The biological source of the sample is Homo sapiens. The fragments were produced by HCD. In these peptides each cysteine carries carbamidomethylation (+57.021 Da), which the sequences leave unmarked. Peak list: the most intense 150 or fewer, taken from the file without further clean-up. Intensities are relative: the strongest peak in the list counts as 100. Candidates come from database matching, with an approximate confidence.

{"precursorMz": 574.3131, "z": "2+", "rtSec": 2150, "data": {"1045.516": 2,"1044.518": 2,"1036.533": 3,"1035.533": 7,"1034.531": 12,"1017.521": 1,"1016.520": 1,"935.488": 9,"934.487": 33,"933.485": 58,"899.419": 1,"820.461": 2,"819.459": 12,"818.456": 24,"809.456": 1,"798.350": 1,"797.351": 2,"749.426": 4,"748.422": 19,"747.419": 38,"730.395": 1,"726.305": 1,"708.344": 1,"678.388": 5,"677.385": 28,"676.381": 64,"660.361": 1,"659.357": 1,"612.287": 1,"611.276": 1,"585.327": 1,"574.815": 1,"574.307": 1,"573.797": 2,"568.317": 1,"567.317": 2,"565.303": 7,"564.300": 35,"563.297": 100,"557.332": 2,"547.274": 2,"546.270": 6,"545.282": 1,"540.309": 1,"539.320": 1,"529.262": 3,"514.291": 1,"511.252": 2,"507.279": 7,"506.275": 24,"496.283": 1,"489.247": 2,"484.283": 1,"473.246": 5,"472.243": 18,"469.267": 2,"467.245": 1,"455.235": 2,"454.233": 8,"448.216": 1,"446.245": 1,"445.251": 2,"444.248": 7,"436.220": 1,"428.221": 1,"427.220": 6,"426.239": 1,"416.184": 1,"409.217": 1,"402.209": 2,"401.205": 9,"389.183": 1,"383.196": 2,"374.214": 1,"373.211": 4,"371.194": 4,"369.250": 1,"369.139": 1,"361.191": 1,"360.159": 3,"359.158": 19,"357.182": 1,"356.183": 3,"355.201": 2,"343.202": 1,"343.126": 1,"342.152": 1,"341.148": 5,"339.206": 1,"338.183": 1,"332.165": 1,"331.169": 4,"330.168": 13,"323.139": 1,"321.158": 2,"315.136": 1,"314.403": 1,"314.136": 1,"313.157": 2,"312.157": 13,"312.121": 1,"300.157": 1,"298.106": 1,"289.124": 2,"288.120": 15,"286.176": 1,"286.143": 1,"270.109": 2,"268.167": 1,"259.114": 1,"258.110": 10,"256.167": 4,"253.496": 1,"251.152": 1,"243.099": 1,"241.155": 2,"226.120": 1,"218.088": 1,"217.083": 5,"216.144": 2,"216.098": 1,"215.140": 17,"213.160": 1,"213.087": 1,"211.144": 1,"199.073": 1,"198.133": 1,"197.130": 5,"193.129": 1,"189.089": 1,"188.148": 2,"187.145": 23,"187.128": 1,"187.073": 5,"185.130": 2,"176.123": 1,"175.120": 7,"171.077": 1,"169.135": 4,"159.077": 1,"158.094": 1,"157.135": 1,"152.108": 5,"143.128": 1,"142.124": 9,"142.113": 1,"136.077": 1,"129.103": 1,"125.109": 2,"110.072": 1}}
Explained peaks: y1 = 175.120, y2 = 338.183, y3 = 409.217, y4 = 506.275, y5 = 563.297, y6 = 676.381, y7 = 747.419, y8 = 818.456, y9 = 933.485, y9++ = 467.245, y10 = 1034.531, b2 = 215.140, b3 = 330.168, b4 = 401.205, b5 = 472.243, b6 = 585.327, y1-NH3 = 158.094, y2-NH3 = 321.158, y4-NH3 = 489.247, y5-NH3 = 546.270, y6-NH3 = 659.357, y7-NH3 = 730.395, y10-H2O = 1016.520, b2-H2O = 197.130, b3-H2O = 312.157, b4-H2O = 383.196, b5-H2O = 454.233, b6-H2O = 567.317, a2 = 187.145, a4 = 373.211, a5 = 444.248, a6 = 557.332, int. AI-CO = 157.135, int. DA-CO = 159.077, int. AI = 185.130, int. DA = 187.073, int. TD-CO = 189.089, int. TD-H2O = 199.073, int. TD = 217.083, int. GPA = 226.120, int. AAI = 256.167, int. DAA = 258.110, int. IGP = 268.167, int. TDA-H2O = 270.109, int. TDA = 288.120, int. PAY = 332.165, int. AIGP = 339.206, int. TDAA = 359.158, int. DAAI = 371.194, int. GPAY = 389.183, imm Y = 136.077, y1 M+1 = 176.123, a2 M+1 = 188.148, b2-H2O M+1 = 198.133, b2 M+1 = 216.144, int. TD M+1 = 218.088, int. DAA M+1 = 259.114, int. TDA M+1 = 289.124, b3 M+1 = 331.169, int. TDAA M+1 = 360.159, a4 M+1 = 374.214, b4 M+1 = 402.209, a5 M+1 = 445.251, b5-H2O M+1 = 455.235, b5 M+1 = 473.246, y4 M+1 = 507.279, y5-NH3 M+1 = 547.274, y5 M+1 = 564.300, y5 M+2 = 565.303, b6-H2O M+1 = 568.317, y6 M+1 = 677.385, y6 M+2 = 678.388, y7 M+1 = 748.422, y7 M+2 = 749.426, y8 M+1 = 819.459, y8 M+2 = 820.461, y9 M+1 = 934.487, y9 M+2 = 935.488, y10-H2O M+1 = 1017.521, y10 M+1 = 1035.533, y10 M+2 = 1036.533
Top hit: LTDAAIGPAYR
Match confidence: confident, 99%
PTMs: none
Chemical formula: C51H82N14O16
Calculated mass: 1146.6033 Da
Precursor mass error: +7.2 ppm
Protein match: Sialidase-2 (NEU2, Q9Y3R4)
Protein positions: 142-152
Order taken from the database: none